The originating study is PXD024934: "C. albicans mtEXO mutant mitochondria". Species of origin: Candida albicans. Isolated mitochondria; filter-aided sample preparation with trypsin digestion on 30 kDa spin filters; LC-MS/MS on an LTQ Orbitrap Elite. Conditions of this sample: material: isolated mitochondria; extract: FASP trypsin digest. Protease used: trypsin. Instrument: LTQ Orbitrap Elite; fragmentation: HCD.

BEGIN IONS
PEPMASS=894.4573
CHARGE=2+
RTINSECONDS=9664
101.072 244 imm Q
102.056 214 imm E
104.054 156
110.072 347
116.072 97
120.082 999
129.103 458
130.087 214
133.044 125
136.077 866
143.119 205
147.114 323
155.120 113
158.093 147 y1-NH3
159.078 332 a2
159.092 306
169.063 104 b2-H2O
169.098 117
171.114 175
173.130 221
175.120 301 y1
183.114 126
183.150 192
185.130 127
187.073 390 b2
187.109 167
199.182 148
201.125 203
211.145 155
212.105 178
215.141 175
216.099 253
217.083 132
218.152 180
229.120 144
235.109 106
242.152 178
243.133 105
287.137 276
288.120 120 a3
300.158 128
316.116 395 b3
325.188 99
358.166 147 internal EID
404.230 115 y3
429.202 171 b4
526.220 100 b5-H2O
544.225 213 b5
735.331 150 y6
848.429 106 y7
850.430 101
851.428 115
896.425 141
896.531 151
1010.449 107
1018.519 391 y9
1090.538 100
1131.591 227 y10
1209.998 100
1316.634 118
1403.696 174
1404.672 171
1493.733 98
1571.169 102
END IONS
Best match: DAEIDIIGLLESDTQR (0.99)
Mods: none | Molecular formula: C75H126N20O30 | Calculated mass: 1786.8949 Da | Explained intensity: 29% | Bonds covered: 10 of 15 | Protein's organism: Candida albicans | Precursor neutral mass: 1786.900 Da | Stretches of unproven order: D1-A2, G8-L9, E11-D13, T14-Q15